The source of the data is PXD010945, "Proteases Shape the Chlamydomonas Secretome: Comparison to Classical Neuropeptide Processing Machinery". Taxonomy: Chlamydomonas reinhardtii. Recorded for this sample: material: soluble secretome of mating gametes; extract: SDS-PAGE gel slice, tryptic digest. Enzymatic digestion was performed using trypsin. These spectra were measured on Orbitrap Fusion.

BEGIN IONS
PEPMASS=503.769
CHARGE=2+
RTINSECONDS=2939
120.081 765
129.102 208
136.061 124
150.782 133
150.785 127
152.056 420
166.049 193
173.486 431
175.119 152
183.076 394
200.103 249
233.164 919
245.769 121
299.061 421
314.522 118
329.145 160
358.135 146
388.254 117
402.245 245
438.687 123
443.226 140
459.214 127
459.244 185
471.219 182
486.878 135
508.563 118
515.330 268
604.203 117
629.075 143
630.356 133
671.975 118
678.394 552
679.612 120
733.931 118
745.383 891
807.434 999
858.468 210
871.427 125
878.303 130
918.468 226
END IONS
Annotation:
* 175.119 = y1 +R
* 402.245 = y3 +LN
* 515.330 = y4 +I
* 678.394 = y5 +Y
* 807.434 = y6 +E
* 200.103 = b2 +AQ
* 329.145 = b3 +E
* 918.468 = y7-NH3
* 459.244 = y7-H2O 2+
* 183.076 = b2-NH3
Best match: AQEYILNR
How sure: 0.99
Mods: none
Formula: C44H71N13O14
Monoisotopic mass: 1005.5243 Da
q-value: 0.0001
Species: Chlamydomonas reinhardtii
Neutral mass: 1005.523 Da
Stretches of unproven order: A1-Q2, L6-N7